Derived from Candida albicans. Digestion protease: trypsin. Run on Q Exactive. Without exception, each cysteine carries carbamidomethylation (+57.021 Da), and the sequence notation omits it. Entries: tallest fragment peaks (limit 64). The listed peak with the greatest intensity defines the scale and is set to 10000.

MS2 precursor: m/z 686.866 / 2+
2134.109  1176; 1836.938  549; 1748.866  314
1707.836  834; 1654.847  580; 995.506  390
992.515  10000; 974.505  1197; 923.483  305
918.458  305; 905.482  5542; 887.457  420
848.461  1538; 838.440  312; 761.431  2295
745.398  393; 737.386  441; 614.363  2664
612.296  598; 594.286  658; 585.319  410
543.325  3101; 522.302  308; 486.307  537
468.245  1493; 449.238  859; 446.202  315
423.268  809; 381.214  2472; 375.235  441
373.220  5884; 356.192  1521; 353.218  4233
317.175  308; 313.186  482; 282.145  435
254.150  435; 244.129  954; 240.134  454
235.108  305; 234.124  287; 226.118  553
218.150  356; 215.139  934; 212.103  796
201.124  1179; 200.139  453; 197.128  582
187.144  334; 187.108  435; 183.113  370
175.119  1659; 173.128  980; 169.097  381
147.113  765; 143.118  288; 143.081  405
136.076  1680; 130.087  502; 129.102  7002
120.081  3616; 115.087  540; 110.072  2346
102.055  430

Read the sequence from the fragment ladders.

Charge 2+ and m/z 686.866 put the neutral mass of the precursor at 1371.717 Da.

y ladder, read from the C-terminal end, beginning with water plus a proton (19.018):
y1 175.119: +156.101 = R
y3 373.220: +198.101 = a gap, perhaps P + T
y4 486.307: +113.087 = L/I
y5 543.325: +57.018 = G
y6 614.363: +71.038 = A
y7 761.431: +147.068 = F
y8 848.461: +87.030 = S
y9 905.482: +57.021 = G
y10 992.515: +87.033 = S
Subtract the last y ion from the whole peptide (MH+): 380.21 = a stretch that the mass alone does not identify

b series | from N-terminus | start H+ (1.007):
b(n) 282.145: +281.138 = a stretch that the mass alone does not identify
b(n) 381.214: +99.069 = V
b(n) 468.245: +87.031 = S
b(n) 612.296: +144.051 = a gap, perhaps G + S

Partial sequence: [281.138]VSGSFAGL[198.101]R. L = Leu or Ile.

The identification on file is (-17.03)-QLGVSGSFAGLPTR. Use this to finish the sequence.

281.138: (-17.03)-QLG, 281.138 by calculation
198.101: PT, 198.100 by calculation
The whole peptide comes to 1371.715 Da, against 1371.717 measured.

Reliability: confident, 99%
Peak annotations: 120.08 = imm F, 169.10 = int VS-H2O, 175.12 = y1, 187.11 = int VS, 197.13 = a2, 226.12 = int GVS-H2O, 235.11 = int SF, 244.13 = int GVS, 254.15 = a3, 282.15 = b3, 353.22 = a4, 356.19 = y3-NH3, 373.22 = y3, 381.21 = b4, 468.25 = b5, 486.31 = y4, 543.33 = y5, 594.29 = b7-H2O, 612.30 = b7, 614.36 = y6, 761.43 = y7, 848.46 = y8, 905.48 = y9, 974.51 = y10-H2O, 992.52 = y10